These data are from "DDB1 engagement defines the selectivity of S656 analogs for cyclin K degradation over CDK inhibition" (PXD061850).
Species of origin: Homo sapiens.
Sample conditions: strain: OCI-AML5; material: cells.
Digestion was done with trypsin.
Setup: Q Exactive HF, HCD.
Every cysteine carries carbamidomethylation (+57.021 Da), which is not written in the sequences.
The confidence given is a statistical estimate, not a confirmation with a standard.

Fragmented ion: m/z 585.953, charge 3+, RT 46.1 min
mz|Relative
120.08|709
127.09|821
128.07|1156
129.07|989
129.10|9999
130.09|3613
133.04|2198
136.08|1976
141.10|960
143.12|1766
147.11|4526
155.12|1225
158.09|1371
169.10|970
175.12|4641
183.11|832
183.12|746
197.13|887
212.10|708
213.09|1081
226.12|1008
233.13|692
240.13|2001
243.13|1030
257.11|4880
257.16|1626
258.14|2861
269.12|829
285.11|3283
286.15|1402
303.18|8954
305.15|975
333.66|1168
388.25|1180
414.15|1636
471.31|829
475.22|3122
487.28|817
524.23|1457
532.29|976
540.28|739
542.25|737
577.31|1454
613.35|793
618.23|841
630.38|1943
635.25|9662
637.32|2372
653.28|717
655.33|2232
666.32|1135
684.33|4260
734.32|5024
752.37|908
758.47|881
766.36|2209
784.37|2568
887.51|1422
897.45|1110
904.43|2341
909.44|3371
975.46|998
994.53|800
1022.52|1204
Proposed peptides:
  KPDAQSGPAGLVCGDQR (prob. 99%)
Modifications: only the fixed ones | Molecular formula: C71H118N24O26S | Monoisotopic mass: 1754.8370 Da | Intensity explained: 42% | Backbone bonds with an ion: 10 of 16 | Source protein: DNA-directed RNA polymerase III subunit RPC5 (POLR3E, Q9NVU0) | Residues: 444-460 | Observed mass: 1754.837 Da
Identified fragments: 635.25 y5; 303.18 y2; 734.32 y6; 175.12 y1; 684.33 b7; 909.44 b10; 475.22 y4; 904.43 y8; 133.04 C(cam) immonium; 286.15 y2-NH3; 158.09 y1-NH3; 1022.52 b11; 333.66 b7-H2O 2+; 666.32 b7-H2O; 226.12 int(GPA); 975.46 y9; 305.15 b6-H2O 2+; 618.23 y5-NH3; 994.53 a11; 540.28 b5